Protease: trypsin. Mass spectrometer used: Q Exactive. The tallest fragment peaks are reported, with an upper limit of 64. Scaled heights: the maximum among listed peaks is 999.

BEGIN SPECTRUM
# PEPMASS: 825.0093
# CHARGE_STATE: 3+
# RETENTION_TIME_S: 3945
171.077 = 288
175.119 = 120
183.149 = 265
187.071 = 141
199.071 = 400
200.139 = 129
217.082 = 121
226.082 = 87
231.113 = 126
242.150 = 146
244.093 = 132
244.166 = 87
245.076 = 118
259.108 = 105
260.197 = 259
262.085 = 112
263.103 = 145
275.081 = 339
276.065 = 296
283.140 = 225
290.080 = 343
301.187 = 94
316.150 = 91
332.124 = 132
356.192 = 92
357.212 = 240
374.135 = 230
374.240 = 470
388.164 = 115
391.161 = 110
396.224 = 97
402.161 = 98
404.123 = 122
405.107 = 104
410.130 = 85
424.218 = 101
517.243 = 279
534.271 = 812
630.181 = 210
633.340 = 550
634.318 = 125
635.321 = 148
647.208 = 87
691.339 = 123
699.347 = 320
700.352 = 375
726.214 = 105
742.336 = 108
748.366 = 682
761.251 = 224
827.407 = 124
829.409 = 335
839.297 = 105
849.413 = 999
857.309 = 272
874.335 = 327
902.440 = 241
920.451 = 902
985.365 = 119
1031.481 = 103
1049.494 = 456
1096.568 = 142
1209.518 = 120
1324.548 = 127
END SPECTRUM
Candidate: GEGC(+57.02)NENIQFDC(+57.02)EATDVC(+57.02)NLK
Confidence: 99%
Next best: none in contention
Mods: carbamidomethylation on C4, carbamidomethylation on C12 and carbamidomethylation on C18
Chemical formula: C98H153N29O40S3
Monoisotopic mass: 2471.9992 Da
Error: +2.8 ppm
Cleavages seen: 16 of 20
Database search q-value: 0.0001
Precursor neutral mass: 2472.006 Da
Stretches of unproven order: G1-E2, N5-E6, Q9-F10, L20-K21
Assignments: y2 = 260.197; y3 = 374.240; y4 = 534.271; y5 = 633.340; y6 = 748.366; y7 = 849.413; y8 = 920.451; y9 = 1049.494; y10 = 1209.518; y11 = 1324.548; b2 = 187.071; b3 = 244.093; b4 = 404.123; b6 = 647.208; b7 = 761.251; b8 = 874.335; y3-NH3 = 357.212; y4-NH3 = 517.243; y8-H2O = 902.440; y9-H2O = 1031.481; b3-H2O = 226.082; b6-NH3 = 630.181; b8-NH3 = 857.309; b9-NH3 = 985.365; int(TD-H2O) = 199.071; int(TD) = 217.082; int(IQ) = 242.150; int(C(+57.02)E-CO) = 262.085; int(FD) = 263.103; int(C(+57.02)N) = 275.081; int(DC(+57.02)) = 276.065; int(C(+57.02)E) = 290.080; int(TDV) = 316.150; int(NIQ) = 356.192; int(C(+57.02)NL) = 388.164; int(QFD) = 391.161; int(DC(+57.02)E) = 405.107